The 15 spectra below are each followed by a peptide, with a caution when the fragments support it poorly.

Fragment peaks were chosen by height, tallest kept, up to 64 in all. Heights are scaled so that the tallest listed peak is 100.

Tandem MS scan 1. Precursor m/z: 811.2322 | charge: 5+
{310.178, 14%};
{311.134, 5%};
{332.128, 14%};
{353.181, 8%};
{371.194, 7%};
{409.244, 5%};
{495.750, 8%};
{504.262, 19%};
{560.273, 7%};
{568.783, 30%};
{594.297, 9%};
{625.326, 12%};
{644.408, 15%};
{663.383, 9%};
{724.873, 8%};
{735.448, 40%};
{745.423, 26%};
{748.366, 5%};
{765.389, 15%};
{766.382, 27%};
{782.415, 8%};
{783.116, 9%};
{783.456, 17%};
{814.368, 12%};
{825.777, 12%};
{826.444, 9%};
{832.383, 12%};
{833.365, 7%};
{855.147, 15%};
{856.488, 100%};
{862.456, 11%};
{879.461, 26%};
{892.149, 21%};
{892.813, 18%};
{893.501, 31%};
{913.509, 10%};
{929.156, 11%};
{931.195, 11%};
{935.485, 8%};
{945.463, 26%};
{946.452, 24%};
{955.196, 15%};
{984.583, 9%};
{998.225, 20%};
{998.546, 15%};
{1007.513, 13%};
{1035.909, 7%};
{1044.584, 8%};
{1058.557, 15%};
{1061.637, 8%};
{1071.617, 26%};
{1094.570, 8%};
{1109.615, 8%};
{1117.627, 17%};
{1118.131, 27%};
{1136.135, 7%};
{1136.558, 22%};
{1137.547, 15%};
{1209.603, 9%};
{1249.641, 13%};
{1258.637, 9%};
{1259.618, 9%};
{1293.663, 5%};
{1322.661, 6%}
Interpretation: KLHEEEIQELQAQIQEQHVQIDVDVSKPDLTAALR as its M+1 isotope [very likely, 85%]
Fragment assignments: 353.181 = internal EIQ-H2O, 371.194 = internal EIQ, 495.750 = b8-NH3++, 504.262 = b8++, 560.273 = b9-NH3++, 568.783 = b9++, 625.326 = b10++, 644.408 = y6+, 724.873 = b12++, 748.366 = b6-H2O+, 825.777 = y22+++, 856.488 = y8+, 862.456 = y16-NH3++, 879.461 = b7+, 892.149 = y24+++, 984.583 = y9+, 1007.513 = b8+, 1071.617 = y10+, 1136.558 = b9+, 1249.641 = b10+

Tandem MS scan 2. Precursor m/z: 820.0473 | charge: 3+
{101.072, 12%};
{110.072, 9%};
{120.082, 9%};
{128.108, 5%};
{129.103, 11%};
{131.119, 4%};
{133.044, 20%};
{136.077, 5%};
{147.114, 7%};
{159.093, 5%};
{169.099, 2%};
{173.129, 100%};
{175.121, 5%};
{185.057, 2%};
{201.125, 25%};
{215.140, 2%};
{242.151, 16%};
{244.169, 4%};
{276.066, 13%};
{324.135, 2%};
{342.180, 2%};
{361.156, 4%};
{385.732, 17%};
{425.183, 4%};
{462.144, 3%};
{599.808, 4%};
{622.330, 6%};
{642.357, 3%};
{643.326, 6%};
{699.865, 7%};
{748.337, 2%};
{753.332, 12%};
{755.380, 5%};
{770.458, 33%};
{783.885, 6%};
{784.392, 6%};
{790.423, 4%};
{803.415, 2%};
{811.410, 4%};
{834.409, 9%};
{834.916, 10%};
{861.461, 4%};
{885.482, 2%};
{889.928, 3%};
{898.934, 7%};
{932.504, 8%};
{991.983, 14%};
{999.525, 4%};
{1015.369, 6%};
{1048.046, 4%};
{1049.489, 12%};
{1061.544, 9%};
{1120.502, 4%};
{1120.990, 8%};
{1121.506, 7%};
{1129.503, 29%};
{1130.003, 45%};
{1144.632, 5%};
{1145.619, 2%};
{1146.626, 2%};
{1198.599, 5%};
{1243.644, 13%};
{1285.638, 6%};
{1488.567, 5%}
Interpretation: TVC[+57.0215]DWETGHEPFNDPALRGEK [near certain, 99%]
Fragment assignments: 110.072 = H immonium, 120.082 = F immonium, 129.103 = y1-H2O+, 133.044 = C(cam) immonium, 147.114 = y1+, 159.093 = W immonium, 169.099 = internal PA, 173.129 = a2+, 201.125 = b2+, 276.066 = internal C[+57.0215]D, 361.156 = b3+, 385.732 = y7++, 425.183 = internal ETGH, 462.144 = internal C[+57.0215]DW, 622.330 = y11++, 755.380 = y13++, 770.458 = y7+, 783.885 = y14++, 784.392 = y14++ M+1, 834.409 = y15++, 834.916 = y15++ M+1, 885.482 = y8+, 889.928 = y16-H2O++, 898.934 = y16++, 991.983 = y17++, 999.525 = y9+, 1049.489 = y18++, 1120.502 = y19-H2O++, 1120.990 = y19-NH3++, 1129.503 = y19++, 1130.003 = y19++ M+1, 1243.644 = y11+

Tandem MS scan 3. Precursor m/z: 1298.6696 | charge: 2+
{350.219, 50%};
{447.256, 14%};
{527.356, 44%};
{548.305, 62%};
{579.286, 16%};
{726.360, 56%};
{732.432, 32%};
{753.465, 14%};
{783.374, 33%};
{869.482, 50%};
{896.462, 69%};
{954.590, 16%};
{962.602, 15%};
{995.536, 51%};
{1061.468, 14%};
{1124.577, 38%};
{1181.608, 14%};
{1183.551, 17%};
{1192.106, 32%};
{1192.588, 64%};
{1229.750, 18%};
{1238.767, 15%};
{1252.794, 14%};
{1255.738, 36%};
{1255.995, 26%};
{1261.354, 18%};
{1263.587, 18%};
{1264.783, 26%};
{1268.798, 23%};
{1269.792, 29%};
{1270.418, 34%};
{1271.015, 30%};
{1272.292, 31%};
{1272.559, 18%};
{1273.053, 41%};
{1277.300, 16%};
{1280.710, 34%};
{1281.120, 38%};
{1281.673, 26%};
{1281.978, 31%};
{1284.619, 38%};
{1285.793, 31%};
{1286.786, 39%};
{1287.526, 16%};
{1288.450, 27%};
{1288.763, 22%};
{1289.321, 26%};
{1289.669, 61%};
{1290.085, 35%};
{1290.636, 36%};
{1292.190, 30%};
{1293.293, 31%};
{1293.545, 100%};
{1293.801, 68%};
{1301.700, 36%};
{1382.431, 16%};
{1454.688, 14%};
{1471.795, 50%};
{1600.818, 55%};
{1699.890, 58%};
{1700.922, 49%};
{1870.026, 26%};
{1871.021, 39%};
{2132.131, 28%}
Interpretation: VIHDNFGIVEGLMTTVHAITATQK as its M+1 isotope [very likely, 90%]
Fragment assignments: 350.219 = b3+, 447.256 = y4+, 548.305 = y5+, 579.286 = b5+, 726.360 = b6+, 732.432 = y7+, 783.374 = b7+, 869.482 = y8+, 896.462 = b8+, 995.536 = b9+, 1124.577 = b10+, 1181.608 = b11+, 1192.106 = y22++, 1289.669 = precursor-NH3++, 1301.700 = y12+, 1471.795 = y14+, 1600.818 = y15+, 1699.890 = y16+, 1870.026 = y18+, 1871.021 = y18+ M+1

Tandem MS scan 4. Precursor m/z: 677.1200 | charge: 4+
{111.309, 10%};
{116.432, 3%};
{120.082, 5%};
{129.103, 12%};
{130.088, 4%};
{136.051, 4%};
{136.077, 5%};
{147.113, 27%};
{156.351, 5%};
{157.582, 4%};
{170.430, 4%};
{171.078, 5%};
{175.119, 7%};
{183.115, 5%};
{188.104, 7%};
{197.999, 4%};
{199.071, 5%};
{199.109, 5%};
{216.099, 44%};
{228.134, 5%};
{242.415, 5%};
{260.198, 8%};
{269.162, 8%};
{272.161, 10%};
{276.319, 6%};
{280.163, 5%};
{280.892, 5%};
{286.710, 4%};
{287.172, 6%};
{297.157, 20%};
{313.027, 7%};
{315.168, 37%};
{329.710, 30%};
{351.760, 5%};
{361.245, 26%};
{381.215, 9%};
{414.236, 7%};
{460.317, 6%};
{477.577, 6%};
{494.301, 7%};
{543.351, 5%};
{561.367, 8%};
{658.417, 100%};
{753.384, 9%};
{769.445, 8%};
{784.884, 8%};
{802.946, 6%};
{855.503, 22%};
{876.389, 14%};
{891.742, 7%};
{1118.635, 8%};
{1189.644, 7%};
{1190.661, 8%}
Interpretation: NTVVPTKKSQIFSTASDNQPTVTIK as its M+1 isotope [likely, 65%]; or NTVVPTKKSQIFSTASDN[+0.9840]QPTVTIK [long shot, 10%]; or NTVVPTKKSQ[+0.9840]IFSTASDNQPTVTIK [long shot, 10%]; or NTVVPTKKSQIFSTASDNQ[+0.9840]PTVTIK [long shot, 5%]
Fragment assignments for the leading candidate: 120.082 = F immonium, 129.103 = y1-H2O+, 130.088 = y1-NH3+, 147.113 = y1+, 188.104 = a2+, 199.071 = b2-NH3+, 199.109 = internal PT, 216.099 = b2+, 260.198 = y2+, 287.172 = a3+, 297.157 = b3-H2O+, 315.168 = b3+, 329.710 = y6++, 361.245 = y3+, 414.236 = b4+, 460.317 = y4+, 543.351 = y5-H2O+, 561.367 = y5+, 658.417 = y6+, 769.445 = y7-NH3+

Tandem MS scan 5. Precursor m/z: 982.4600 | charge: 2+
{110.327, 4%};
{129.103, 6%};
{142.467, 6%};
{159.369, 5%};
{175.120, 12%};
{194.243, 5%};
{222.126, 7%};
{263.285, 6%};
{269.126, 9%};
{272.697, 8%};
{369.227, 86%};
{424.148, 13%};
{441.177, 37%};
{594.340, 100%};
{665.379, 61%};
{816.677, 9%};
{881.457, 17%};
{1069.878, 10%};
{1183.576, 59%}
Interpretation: [-17.0265]-QKTPGNGDGGSTSEAPQPPR [very likely, 90%]
Fragment assignments: 175.120 = y1+, 222.126 = b2-H2O+, 269.126 = internal PGN, 369.227 = y3+, 441.177 = internal PGNGD, 594.340 = y5+, 665.379 = y6+, 881.457 = y8+, 1183.576 = y12+

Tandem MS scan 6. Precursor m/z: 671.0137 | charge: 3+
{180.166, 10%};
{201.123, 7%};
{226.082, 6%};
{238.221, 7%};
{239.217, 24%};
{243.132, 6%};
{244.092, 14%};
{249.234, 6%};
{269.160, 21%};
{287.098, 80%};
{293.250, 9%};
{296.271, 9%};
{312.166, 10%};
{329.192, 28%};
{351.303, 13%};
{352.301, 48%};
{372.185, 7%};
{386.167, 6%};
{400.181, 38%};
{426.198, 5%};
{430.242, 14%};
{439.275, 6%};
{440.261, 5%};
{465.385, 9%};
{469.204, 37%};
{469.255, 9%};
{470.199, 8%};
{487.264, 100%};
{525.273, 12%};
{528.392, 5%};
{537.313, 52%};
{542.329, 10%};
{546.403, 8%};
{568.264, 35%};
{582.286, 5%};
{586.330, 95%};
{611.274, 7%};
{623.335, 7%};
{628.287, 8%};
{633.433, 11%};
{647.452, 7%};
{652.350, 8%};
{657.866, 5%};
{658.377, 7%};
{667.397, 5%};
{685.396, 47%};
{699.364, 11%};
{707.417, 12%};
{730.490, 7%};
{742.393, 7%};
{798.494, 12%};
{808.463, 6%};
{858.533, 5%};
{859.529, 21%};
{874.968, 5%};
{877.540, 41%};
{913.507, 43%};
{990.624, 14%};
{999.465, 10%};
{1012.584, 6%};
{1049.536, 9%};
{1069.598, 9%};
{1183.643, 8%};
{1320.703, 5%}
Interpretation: [+43.0058]-DQLSVLENGVDIVVGTPGR [very likely, 90%]
Fragment assignments: 201.123 = internal LS, 226.082 = internal EN-H2O, 243.132 = internal LE, 244.092 = internal EN, 287.098 = b2+, 312.166 = y3-NH3+, 329.192 = y3+, 372.185 = a3+, 386.167 = internal NGVD, 400.181 = b3+, 430.242 = y4+, 469.204 = b4-H2O+, 469.255 = y5-H2O+, 487.264 = y5+, 568.264 = b5-H2O+, 586.330 = y6+, 667.397 = y7-H2O+, 685.396 = y7+, 699.364 = b6+, 798.494 = y8+, 913.507 = y9+, 999.465 = b9+, 1012.584 = y10+, 1069.598 = y11+, 1183.643 = y12+

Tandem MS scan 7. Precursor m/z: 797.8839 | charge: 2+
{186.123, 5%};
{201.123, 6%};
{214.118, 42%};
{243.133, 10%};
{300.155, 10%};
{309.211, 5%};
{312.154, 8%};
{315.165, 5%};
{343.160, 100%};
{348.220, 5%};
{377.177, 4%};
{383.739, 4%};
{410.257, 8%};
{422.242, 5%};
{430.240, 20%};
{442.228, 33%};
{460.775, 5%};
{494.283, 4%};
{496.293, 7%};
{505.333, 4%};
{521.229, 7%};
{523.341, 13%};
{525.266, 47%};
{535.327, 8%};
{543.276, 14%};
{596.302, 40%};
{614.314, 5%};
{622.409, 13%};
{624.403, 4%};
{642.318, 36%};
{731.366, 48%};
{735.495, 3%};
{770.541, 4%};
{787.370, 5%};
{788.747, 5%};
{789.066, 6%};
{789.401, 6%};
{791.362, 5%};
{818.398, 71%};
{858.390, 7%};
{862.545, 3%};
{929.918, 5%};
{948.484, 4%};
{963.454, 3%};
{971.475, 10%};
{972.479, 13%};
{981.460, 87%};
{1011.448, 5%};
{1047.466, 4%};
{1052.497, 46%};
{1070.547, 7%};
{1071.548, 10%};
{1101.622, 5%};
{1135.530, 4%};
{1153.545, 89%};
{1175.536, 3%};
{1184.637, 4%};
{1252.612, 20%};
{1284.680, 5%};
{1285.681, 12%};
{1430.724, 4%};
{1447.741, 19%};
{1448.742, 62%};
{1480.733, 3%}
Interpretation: [+43.0058]-GLEVTAYSPLGSSDR [near certain, 99%]
Fragment assignments: 186.123 = a2+, 201.123 = internal VT, 214.118 = b2+, 243.133 = internal LE, 315.165 = a3+, 343.160 = b3+, 377.177 = y3+, 442.228 = b4+, 521.229 = y5+, 525.266 = b5-H2O+, 543.276 = b5+, 596.302 = b6-H2O+, 614.314 = b6+, 731.366 = y7+, 818.398 = y8+, 963.454 = y9-H2O+, 981.460 = y9+, 1052.497 = y10+, 1135.530 = y11-H2O+, 1153.545 = y11+, 1252.612 = y12+

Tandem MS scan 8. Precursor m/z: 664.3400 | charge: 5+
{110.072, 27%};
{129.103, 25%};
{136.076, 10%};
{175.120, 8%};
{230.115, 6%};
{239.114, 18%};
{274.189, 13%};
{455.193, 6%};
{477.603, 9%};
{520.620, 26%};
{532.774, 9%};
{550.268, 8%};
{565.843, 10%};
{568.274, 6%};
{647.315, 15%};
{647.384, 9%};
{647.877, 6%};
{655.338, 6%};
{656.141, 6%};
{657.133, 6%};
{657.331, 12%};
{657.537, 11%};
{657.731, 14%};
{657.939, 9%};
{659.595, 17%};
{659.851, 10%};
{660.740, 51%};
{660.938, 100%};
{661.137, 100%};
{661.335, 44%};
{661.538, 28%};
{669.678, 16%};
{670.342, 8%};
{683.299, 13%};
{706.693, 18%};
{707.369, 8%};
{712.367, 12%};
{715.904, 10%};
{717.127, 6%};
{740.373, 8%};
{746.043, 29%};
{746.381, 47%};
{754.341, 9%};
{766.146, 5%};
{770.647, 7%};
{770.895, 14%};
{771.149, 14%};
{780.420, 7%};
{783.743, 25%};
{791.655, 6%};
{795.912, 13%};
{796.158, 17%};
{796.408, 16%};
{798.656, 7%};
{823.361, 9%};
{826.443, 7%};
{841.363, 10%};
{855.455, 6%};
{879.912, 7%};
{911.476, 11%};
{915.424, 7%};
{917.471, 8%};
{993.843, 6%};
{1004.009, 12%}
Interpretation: HTTDLDASKITQGQFDEHYVLSSRVRTGR [near certain, 99%]
Fragment assignments: 110.072 = H immonium, 136.076 = Y immonium, 175.120 = y1+, 230.115 = internal TQ, 239.114 = b2+, 455.193 = b4+, 477.603 = y12+++, 520.620 = y13+++, 532.774 = b10-H2O++, 550.268 = b5-H2O+, 565.843 = y10++, 568.274 = b5+, 647.384 = y11++, 660.740 = precursor-H2O^5, 660.938 = precursor-NH3^5, 661.137 = precursor-NH3^5 M+1, 661.335 = precursor-NH3^5 M+2, 661.538 = precursor-NH3^5 M+3, 669.678 = y17+++, 683.299 = b6+, 712.367 = y18+++, 715.904 = y12++, 746.043 = y19+++, 746.381 = y19+++ M+1, 754.341 = b7+, 780.420 = y13++, 783.743 = y20+++, 823.361 = b8-H2O+, 826.443 = y21+++, 841.363 = b8+, 855.455 = y22+++, 879.912 = b16++, 911.476 = y15++, 917.471 = y24+++, 1004.009 = y17++

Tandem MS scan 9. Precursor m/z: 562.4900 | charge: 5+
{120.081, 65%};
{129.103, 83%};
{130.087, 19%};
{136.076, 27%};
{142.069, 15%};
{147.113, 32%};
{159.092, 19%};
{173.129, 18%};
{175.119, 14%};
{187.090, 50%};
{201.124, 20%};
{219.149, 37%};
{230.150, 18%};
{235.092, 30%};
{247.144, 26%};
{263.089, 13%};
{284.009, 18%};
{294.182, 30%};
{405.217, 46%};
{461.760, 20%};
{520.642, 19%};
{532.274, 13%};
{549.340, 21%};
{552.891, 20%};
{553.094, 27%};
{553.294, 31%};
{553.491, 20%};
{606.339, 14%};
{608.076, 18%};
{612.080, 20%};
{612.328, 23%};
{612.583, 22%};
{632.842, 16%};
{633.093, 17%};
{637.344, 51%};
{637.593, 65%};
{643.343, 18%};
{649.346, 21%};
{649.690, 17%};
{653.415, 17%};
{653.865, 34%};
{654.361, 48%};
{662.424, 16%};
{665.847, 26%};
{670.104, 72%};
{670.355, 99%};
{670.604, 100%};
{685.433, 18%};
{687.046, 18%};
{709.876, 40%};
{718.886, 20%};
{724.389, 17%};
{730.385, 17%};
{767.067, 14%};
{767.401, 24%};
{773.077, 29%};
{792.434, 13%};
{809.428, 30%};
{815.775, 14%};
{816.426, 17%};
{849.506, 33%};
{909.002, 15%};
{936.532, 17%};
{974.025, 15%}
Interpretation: MMTKEELEEEQRVQKEQLAAIFK [very likely, 90%]
Fragment assignments: 120.081 = F immonium, 129.103 = y1-H2O+, 130.087 = y1-NH3+, 147.113 = y1+, 235.092 = a2+, 263.089 = b2+, 294.182 = y2+, 549.340 = y5+, 606.339 = y15+++, 649.346 = y16+++, 662.424 = y6+, 687.046 = y17+++, 773.077 = y19+++, 815.775 = y20+++, 909.002 = y15++

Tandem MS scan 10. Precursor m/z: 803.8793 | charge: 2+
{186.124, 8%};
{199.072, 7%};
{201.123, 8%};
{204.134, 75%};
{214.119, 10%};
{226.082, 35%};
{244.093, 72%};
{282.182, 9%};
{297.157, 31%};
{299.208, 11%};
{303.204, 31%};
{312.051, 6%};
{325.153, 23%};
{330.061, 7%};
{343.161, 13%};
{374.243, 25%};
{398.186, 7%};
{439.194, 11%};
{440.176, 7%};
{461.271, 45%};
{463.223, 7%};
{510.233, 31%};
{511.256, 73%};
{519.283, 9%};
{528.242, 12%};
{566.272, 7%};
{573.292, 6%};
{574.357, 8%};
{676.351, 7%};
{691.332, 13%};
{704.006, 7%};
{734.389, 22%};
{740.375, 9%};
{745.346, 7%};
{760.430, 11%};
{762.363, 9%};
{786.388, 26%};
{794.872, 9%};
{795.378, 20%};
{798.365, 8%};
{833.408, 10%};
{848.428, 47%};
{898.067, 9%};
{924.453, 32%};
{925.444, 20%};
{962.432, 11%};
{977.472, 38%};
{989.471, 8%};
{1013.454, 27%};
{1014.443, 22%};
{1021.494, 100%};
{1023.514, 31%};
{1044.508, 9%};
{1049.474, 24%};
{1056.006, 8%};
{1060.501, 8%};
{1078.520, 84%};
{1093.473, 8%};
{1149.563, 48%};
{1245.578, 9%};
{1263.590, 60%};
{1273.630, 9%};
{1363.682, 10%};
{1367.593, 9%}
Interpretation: ENVNATENC[+57.0215]ISAVGK as its M+1 isotope [very likely, 90%]
Fragment assignments: 186.124 = y2-H2O+, 201.123 = internal IS, 204.134 = y2+, 214.119 = internal NV, 226.082 = b2-H2O+, 244.093 = b2+, 303.204 = y3+, 325.153 = b3-H2O+, 343.161 = b3+, 374.243 = y4+, 439.194 = b4-H2O+, 440.176 = b4-NH3+, 461.271 = y5+, 510.233 = b5-H2O+, 528.242 = b5+, 566.272 = y11-H2O++, 574.357 = y6+, 734.389 = y7+, 794.872 = precursor-NH3++, 795.378 = precursor-NH3++ M+1, 848.428 = y8+, 977.472 = y9+, 1060.501 = y10-H2O+, 1078.520 = y10+, 1149.563 = y11+, 1245.578 = y12-H2O+, 1263.590 = y12+

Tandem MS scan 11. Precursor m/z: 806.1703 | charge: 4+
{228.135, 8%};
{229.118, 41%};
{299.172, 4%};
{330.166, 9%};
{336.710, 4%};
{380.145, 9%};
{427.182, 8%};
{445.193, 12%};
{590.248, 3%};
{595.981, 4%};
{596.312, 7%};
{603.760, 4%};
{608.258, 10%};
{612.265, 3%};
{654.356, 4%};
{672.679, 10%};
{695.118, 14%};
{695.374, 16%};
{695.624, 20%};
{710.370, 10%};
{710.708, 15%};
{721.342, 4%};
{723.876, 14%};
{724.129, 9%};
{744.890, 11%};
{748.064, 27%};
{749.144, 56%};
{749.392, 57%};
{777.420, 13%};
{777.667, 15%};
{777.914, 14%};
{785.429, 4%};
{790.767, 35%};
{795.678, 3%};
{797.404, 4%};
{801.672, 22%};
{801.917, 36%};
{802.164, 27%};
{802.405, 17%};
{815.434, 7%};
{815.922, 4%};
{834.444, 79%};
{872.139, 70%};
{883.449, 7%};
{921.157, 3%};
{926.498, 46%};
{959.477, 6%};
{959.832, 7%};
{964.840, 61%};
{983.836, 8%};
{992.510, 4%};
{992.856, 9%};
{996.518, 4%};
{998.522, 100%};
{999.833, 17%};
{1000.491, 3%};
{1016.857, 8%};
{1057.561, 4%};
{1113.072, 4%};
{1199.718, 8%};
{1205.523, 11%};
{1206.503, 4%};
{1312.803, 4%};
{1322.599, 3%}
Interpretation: DLTDYLMKILTERGYSFTTTAEREIVR [very likely, 90%]
Fragment assignments: 229.118 = b2+, 330.166 = b3+, 336.710 = y5++, 380.145 = internal TDY, 427.182 = b4-H2O+, 445.193 = b4+, 590.248 = b5-H2O+, 595.981 = y15+++, 596.312 = y15+++ M+1, 608.258 = b5+, 654.356 = b11++, 672.679 = y17+++, 710.370 = y18+++, 710.708 = y18+++ M+1, 721.342 = b6+, 723.876 = y24++++, 724.129 = y24++++ M+1, 748.064 = y19+++, 749.144 = y25++++, 749.392 = y25++++ M+1, 790.767 = y20+++, 801.672 = precursor-H2O++++, 801.917 = precursor-NH3++++, 802.164 = precursor-NH3++++ M+1, 834.444 = y21+++, 872.139 = y22+++, 926.498 = y23+++, 964.840 = y24+++, 998.522 = y25+++, 1057.561 = y9-NH3+, 1113.072 = y19-NH3++

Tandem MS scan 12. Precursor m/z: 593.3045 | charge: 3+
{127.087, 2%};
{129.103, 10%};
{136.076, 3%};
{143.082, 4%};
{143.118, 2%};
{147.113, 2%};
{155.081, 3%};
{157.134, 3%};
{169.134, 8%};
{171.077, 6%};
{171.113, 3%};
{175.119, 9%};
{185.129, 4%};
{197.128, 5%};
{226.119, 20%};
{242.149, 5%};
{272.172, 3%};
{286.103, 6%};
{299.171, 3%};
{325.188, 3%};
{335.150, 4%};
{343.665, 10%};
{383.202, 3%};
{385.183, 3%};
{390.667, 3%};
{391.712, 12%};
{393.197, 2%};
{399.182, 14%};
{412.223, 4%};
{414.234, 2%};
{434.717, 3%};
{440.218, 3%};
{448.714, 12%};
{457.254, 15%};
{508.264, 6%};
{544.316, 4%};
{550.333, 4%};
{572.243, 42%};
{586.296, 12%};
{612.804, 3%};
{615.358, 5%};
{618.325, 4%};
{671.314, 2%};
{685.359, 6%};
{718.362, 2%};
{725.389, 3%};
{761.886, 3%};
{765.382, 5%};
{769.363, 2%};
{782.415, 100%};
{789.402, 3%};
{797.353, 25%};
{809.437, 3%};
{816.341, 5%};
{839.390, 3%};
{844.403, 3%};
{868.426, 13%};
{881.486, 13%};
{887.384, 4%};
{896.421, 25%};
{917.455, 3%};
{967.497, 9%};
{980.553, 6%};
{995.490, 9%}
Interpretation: DRDGQPQVVPVEGPQR as its M+1 isotope [very likely, 90%]
Fragment assignments: 127.087 = internal GP-CO, 155.081 = internal GP, 169.134 = internal VP-CO, 175.119 = y1+, 197.128 = internal VP, 226.119 = internal QP, 325.188 = internal PQV, 335.150 = b6++, 383.202 = y3-NH3+, 390.667 = b7-NH3++, 391.712 = y7++, 399.182 = b7++, 448.714 = b8++, 457.254 = y4+, 572.243 = b5+, 586.296 = y5+, 685.359 = y6+, 765.382 = y7-NH3+, 769.363 = a7+, 782.415 = y7+, 797.353 = b7+, 868.426 = a8+, 881.486 = y8+, 896.421 = b8+, 967.497 = a9+, 980.553 = y9+, 995.490 = b9+

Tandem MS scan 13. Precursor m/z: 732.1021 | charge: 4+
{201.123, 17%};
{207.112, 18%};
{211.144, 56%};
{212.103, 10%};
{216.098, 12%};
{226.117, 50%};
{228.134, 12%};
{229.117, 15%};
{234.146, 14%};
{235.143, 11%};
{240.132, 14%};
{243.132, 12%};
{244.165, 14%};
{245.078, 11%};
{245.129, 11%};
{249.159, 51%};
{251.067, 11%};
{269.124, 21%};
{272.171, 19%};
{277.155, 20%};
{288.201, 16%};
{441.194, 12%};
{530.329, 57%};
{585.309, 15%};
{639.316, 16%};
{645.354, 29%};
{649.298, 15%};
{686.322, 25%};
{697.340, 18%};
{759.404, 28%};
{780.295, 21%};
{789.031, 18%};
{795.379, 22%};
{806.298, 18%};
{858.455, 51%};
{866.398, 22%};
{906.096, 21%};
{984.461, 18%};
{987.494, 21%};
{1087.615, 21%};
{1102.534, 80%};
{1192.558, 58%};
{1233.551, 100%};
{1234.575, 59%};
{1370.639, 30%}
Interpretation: LPPSFPGNKDELMQHMDEVNDELIR as its M+1 isotope [toss-up, 40%]; or LPPSFPGN[+0.9840]KDELMQHMDEVNDELIR [long shot, 30%]; or LPPSFPGNKDELMQ[+0.9840]HMDEVNDELIR [long shot, 20%]
Fragment assignments for the leading candidate: 211.144 = b2+, 269.124 = internal PGN, 288.201 = y2+, 530.329 = y4+, 645.354 = y5+, 759.404 = y6+, 858.455 = y7+, 987.494 = y8+, 1102.534 = y9+, 1370.639 = y11+

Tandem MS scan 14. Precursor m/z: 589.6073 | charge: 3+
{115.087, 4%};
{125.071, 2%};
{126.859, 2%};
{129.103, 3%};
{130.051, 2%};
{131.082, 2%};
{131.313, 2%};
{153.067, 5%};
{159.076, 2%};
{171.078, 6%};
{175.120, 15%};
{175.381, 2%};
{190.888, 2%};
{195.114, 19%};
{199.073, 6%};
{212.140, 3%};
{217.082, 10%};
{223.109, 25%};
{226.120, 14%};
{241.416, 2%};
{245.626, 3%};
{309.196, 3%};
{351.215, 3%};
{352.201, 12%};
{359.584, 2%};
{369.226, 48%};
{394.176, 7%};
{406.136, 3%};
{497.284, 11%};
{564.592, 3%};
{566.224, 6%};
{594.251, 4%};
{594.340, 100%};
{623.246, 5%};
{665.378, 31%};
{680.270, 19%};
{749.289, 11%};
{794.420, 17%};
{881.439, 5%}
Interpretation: [+42.0106]-TPGNGDGGSTSEAPQPPR [very likely, 90%]
Fragment assignments: 175.120 = y1+, 195.114 = internal PP, 199.073 = internal SE-H2O, 217.082 = internal SE, 223.109 = b2-H2O+, 226.120 = internal PQ, 351.215 = y3-H2O+, 352.201 = y3-NH3+, 369.226 = y3+, 394.176 = b4-H2O+, 497.284 = y4+, 566.224 = b6-H2O+, 594.340 = y5+, 623.246 = b7-H2O+, 665.378 = y6+, 680.270 = b8-H2O+, 794.420 = y7+, 881.439 = y8+

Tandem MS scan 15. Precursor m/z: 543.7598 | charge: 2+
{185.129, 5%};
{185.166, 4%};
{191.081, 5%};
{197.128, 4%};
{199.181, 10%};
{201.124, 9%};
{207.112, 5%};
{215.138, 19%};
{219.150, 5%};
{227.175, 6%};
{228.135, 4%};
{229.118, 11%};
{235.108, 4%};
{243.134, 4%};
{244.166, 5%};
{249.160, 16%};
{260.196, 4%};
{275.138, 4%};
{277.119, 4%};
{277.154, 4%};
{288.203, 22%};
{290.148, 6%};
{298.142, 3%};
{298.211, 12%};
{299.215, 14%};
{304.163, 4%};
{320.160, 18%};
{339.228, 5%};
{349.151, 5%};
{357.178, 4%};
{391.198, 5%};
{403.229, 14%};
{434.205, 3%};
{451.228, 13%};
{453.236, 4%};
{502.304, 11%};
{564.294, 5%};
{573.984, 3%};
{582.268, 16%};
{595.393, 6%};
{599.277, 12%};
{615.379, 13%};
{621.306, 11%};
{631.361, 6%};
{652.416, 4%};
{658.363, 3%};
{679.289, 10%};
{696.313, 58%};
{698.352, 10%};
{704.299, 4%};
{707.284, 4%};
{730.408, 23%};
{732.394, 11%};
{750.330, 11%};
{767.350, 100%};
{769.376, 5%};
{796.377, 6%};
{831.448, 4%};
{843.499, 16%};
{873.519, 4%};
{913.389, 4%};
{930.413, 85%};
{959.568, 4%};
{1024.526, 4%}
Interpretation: [+43.0058]-LYANMFER [near certain, 99%]
Fragment assignments: 207.112 = internal YA-CO, 235.108 = internal YA, 277.119 = internal FE, 304.163 = y2+, 320.160 = b2+, 349.151 = internal YAN, 391.198 = b3+, 434.205 = y3-NH3+, 451.228 = y3+, 582.268 = y4+, 679.289 = y5-NH3+, 696.313 = y5+, 750.330 = y6-NH3+, 767.350 = y6+, 913.389 = y7-NH3+, 930.413 = y7+

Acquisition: Derived from Homo sapiens. The peptides come from proteins digested with trypsin. The technique used to fragment the peptides was HCD.